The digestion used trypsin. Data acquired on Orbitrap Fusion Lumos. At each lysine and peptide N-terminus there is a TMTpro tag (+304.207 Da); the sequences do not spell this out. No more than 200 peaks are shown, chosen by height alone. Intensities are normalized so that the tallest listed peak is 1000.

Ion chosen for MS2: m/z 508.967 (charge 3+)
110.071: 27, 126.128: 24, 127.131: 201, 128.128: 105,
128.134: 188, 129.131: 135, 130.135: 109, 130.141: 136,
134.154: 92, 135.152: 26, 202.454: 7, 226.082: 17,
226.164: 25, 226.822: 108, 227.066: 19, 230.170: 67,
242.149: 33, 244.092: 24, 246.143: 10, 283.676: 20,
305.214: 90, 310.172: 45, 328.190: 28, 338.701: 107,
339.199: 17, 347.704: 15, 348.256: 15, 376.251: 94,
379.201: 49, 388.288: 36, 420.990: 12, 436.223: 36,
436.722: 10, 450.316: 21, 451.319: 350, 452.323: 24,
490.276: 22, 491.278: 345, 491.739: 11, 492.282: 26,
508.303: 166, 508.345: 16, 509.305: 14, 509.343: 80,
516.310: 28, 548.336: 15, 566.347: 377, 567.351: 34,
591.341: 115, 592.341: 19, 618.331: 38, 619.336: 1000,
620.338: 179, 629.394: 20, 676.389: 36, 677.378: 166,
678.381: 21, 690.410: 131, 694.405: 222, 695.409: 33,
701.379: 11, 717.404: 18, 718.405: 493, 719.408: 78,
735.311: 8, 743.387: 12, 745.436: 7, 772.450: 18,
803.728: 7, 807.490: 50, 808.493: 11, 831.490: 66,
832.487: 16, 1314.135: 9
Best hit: ADQVLQDK [99%]
Theoretical neutral mass: 1523.8805 Da; Explained intensity: 84%; Bond coverage: 7 of 7; Order taken from the database: none
Fragment annotation: [(126.128, "tag reporter"), (127.131, "tag reporter"), (128.128, "tag reporter"), (128.134, "tag reporter"), (129.131, "tag reporter"), (130.135, "tag reporter"), (130.141, "tag reporter"), (134.154, "tag reporter"), (135.152, "tag reporter"), (226.164, "y(1)^2"), (242.149, "internal LQ"), (244.092, "internal DQ"), (283.676, "y(2)^2"), (305.214, "tag ion"), (338.701, "y(3)-H2O^2"), (347.704, "y(3)^2"), (348.256, "a(1)"), (376.251, "b(1)"), (451.319, "y(1)"), (452.323, "y(1)+i"), (491.278, "b(2)"), (492.282, "b(2)+i"), (548.336, "y(2)-H2O"), (566.347, "y(2)"), (567.351, "y(2)+i"), (591.341, "a(3)"), (592.341, "a(3)+i"), (619.336, "b(3)"), (620.338, "b(3)+i"), (676.389, "y(3)-H2O"), (677.378, "y(3)-NH3"), (678.381, "y(3)-NH3+i"), (690.410, "a(4)"), (694.405, "y(3)"), (695.409, "y(3)+i"), (701.379, "b(4)-NH3"), (718.405, "b(4)"), (719.408, "b(4)+i"), (807.490, "y(4)"), (808.493, "y(4)+i"), (831.490, "b(5)"), (832.487, "b(5)+i")]